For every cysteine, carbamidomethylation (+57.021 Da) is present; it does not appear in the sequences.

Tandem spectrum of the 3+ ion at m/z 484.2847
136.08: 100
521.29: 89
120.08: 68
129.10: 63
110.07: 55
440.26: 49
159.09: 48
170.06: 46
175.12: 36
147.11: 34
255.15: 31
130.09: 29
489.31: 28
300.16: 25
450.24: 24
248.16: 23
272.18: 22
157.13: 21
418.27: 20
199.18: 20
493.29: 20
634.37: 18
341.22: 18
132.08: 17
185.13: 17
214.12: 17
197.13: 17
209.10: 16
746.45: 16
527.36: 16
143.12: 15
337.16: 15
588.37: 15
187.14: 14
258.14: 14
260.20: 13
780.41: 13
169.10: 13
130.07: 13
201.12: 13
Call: HAGALAIASAVAGITK
Confidence in the match: very high
Calculated monoisotopic mass: 1449.8304 Da; Cleavages seen: 11 of 15; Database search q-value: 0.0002; Protein: ARM repeat-containing protein (NCU00770, Q7SFV9); Residues: 1531-1546
Peak labels: 147.11 [y1]; 248.16 [y2]; 418.27 [y4]; 489.31 [y5]; 588.37 [y6]; 746.45 [y8]; 209.10 [b2]; 337.16 [b4]; 450.24 [b5]; 521.29 [b6]; 634.37 [b7]; 129.10 [y1-H2O]; 130.09 [y1-NH3]; 201.12 [y4-NH3++]; 493.29 [a6]; 258.14 [internal-SAV]; 341.22 [internal-VAGI]; 110.07 [imm. H]

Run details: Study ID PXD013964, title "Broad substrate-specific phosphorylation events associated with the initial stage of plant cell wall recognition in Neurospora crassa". Sampled organism(s): Neurospora crassa. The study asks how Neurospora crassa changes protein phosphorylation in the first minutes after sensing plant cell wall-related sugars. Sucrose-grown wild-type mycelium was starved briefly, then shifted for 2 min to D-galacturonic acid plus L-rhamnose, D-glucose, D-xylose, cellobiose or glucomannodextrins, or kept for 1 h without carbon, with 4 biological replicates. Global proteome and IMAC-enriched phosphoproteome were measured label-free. Sample details: strain: FGSC 2489; genotype: wild type; medium: Vogel's salts, pre-grown on 2% sucrose; treatment: cellobiose; dose: 0.5%; time: 2 minute. The protein sample was treated with trypsin for digestion. Acquisition instrument: Q Exactive.